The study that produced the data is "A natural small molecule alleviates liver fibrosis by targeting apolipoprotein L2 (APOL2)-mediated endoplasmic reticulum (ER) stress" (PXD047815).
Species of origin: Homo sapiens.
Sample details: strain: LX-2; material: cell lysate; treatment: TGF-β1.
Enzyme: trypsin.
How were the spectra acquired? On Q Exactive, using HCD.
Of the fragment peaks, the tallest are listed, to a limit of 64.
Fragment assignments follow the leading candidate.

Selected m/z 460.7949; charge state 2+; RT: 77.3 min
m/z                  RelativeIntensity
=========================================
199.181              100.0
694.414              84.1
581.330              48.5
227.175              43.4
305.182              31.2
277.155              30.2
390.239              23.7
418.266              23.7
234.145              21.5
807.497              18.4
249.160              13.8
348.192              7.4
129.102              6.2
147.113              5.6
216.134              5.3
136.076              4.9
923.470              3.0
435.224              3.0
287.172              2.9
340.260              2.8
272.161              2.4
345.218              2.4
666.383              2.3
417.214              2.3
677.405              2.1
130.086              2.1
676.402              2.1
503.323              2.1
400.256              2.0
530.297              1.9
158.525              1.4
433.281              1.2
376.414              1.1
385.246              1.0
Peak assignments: y1-H2O+ at 129.102 | y1-NH3+ at 130.086 | imm Y at 136.076 | y1+ at 147.113 | a2+ at 199.181 | y2-H2O+ at 216.134 | b2+ at 227.175 | y2+ at 234.145 | internal-LY-CO at 249.160 | internal-ALS at 272.161 | internal-LY at 277.155 | b3+ at 340.260 | internal-LYA at 348.192 | internal-ILY at 390.239 | y4-H2O+ at 400.256 | y4+ at 418.266 | internal-YALS at 435.224 | b4+ at 503.323 | y5+ at 581.330 | y6-H2O+ at 676.402 | y6+ at 694.414 | y7+ at 807.497
Proposed sequence: LILYALSK (95%)
Molecular formula: C45H77N9O11 | Calculated mass: 919.5743 Da | Error: +1.1 ppm | Share of listed intensity explained: 90% | Bond coverage: 6 of 7 | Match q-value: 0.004 | Taxon: Homo sapiens | Observed mass: 919.575 Da | Cleavage: one end was not made by the enzyme